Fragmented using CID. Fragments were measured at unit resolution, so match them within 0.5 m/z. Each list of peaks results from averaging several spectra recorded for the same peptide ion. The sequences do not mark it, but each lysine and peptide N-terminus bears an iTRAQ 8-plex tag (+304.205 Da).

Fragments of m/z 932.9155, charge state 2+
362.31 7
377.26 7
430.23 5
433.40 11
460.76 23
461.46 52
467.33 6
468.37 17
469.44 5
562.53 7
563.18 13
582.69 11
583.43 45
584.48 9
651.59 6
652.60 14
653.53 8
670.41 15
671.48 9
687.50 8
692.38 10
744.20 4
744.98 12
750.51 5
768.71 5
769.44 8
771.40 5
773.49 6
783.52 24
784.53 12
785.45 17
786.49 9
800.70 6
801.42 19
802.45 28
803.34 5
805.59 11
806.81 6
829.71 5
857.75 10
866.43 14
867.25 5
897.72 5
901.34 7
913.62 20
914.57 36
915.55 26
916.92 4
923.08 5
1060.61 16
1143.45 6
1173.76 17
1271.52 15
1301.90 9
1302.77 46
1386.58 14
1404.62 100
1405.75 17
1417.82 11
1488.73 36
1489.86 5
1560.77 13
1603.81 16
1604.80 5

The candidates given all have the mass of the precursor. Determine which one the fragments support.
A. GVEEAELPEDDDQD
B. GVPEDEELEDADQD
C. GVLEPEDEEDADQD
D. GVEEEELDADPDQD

Option B: GVPEDEELEDADQD.

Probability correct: 99%
Fragment assignments:
- 362.31: b1+
- 377.26: y3+
- 430.23: y4-H2O+
- 433.40: a2+
- 461.46: b2+
- 563.18: y5+
- 687.50: b4+
- 692.38: y6+
- 802.45: b5+
- 803.34: b5+ isotope
- 805.59: y7+
- 913.62: b6-H2O+
- 1060.61: b7+
- 1173.76: b8+
- 1302.77: b9+
- 1386.58: y12-H2O+
- 1404.62: y12+
- 1405.75: y12+ isotope
- 1417.82: b10+
- 1488.73: b11+
- 1489.86: b11+ isotope
- 1603.81: b12+
- 1604.80: b12+ isotope